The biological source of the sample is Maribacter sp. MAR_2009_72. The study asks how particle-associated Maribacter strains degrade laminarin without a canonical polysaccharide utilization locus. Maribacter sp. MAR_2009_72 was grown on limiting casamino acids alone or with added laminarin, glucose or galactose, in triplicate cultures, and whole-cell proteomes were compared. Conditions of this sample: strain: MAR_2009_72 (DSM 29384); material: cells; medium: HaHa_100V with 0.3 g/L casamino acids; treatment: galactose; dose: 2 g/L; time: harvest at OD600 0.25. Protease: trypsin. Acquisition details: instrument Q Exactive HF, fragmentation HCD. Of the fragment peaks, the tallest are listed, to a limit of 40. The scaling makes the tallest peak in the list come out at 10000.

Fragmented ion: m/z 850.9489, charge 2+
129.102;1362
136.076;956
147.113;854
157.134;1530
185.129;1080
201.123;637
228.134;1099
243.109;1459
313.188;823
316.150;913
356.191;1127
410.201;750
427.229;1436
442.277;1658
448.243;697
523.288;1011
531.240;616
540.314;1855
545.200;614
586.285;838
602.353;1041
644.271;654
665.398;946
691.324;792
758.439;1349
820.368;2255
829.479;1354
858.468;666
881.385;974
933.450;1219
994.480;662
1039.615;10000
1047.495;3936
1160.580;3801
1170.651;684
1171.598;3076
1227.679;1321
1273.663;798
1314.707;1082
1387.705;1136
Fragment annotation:
y1	147.11
y5	602.35
y7	758.44
y8	829.48
y10	1039.62
y11	1170.65
y12	1227.68
y13	1314.71
b2	201.12
b3	316.15
b6	531.24
y1-18	129.10
b7-18	644.27
AGV internal	228.13
Best candidate: VTDASGMPLAGVNIVEK (0.99)
Mods: none
Elemental formula: C73H125N19O25S
Precursor error: +1.0 ppm
Share of listed intensity explained: 39%
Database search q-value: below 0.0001
Order not shown by the fragments: V1-T2, P8-L9, G11-V12, N13-E16
Probably mixed in: AIQNLINIEQDDSVK (2+, m/z 850.45): b2 185.13, b3 313.19, b4 427.23, y4 448.24, b5 540.31, y6 691.32, y7 820.37, y8 933.45, y9 1047.50, y10 1160.58, y11 1273.66, y12 1387.71